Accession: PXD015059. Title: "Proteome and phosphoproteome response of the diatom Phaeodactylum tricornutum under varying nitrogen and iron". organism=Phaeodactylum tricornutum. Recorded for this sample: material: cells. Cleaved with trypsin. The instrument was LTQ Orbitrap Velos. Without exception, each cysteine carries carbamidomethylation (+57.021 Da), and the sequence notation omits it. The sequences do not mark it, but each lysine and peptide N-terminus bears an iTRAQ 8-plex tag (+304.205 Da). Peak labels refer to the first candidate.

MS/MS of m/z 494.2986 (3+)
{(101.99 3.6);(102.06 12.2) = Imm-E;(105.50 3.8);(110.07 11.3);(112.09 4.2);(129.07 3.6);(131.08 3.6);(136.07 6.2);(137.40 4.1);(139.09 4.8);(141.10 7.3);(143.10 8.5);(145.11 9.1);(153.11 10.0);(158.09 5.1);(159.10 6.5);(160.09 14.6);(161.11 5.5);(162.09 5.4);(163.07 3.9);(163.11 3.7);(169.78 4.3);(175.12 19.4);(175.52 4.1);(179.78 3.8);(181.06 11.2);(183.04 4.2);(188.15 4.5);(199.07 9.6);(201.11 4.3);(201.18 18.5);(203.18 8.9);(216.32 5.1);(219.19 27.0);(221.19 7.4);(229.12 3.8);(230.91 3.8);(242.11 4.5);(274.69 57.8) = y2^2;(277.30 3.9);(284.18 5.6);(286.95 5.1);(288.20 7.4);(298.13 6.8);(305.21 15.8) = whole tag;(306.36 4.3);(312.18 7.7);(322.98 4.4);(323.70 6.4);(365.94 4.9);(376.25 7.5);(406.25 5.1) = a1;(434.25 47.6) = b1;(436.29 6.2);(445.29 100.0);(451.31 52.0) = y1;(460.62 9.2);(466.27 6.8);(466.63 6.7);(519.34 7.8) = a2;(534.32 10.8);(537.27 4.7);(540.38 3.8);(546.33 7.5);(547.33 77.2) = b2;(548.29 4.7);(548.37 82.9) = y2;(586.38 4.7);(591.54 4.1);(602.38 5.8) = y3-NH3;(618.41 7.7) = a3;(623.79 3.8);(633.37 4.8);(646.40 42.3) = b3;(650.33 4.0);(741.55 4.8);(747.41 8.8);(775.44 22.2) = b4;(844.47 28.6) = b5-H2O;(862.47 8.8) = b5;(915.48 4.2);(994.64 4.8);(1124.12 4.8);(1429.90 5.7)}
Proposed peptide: ELVESAPK - 0.99
Modified residues: only the fixed ones; Precursor mass error: -1.2 ppm; Intensity explained: 46%; Cleavages seen: 7 of 7; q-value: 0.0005; Protein's organism: Phaeodactylum tricornutum; Neutral mass: 1479.874 Da; Order not fixed by the main ion series: none